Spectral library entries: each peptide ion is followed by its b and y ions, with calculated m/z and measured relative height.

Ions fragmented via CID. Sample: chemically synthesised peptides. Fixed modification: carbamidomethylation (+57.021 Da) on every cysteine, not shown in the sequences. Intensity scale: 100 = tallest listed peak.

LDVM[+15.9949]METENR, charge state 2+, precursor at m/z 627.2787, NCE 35
229.118	7	b2
289.162	17	y2
328.187	11	b3
390.171	5	y6++
418.204	18	y3
463.689	13	y7++
475.222	28	b4
513.223	100	y8++
519.252	56	y4
570.737	6	y9++
606.263	19	b5
648.295	53	y5
735.305	22	b6
779.335	99	y6
836.353	5	b7
926.371	57	y7
965.395	7	b8
1025.439	14	y8
1079.438	4	b9
1140.466	6	y9

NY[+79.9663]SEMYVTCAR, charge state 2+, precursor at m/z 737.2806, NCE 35
246.156	2	y2
358.080	26	b2
406.187	22	y3
445.112	7	b3
450.707	1	y7++
507.234	100	y4
515.228	1	y8++
558.744	2	y9++
574.154	16	b4
606.303	72	y5
680.259	11	y10++
705.195	63	b5
769.366	66	y6
868.258	29	b6
900.407	38	y7
967.327	48	b7
1029.449	17	y8
1068.374	10	b8
1116.481	50	y9
1228.405	5	b9
1299.442	6	b10

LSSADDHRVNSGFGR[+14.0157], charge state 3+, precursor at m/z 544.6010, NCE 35
201.123	7	b2
288.155	1	b3
359.193	1	b4
441.707	5	b8++
450.246	3	y4
453.749	11	y8++
474.219	2	b5
491.241	12	b9++
522.278	100	y9++
537.278	4	y5
579.792	21	y10++
589.246	3	b6
591.779	2	b11++
620.289	1	b12++
637.305	41	y11++
651.321	6	y6
672.824	28	y12++
693.823	1	b13++
716.340	93	y13++
722.334	2	b14++
726.305	2	b7
750.389	8	y7
759.856	65	y14++

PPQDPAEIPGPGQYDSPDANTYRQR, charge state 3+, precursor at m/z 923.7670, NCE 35
323.171	1	b3
438.198	20	b4
454.738	16	y7++
560.778	2	y9++
604.294	32	y10++
606.288	1	b6
735.331	5	b7
848.415	6	b8
884.406	2	y15++
908.470	6	y7
912.917	3	y16++
961.443	38	y17++
1017.985	14	y18++
1082.506	3	y19++
1118.025	2	y20++
1166.551	100	y21++
1207.581	9	y10
1224.065	7	y22++
1288.094	2	y23++
1336.620	2	y24++
1562.712	7	b15
1861.824	2	b18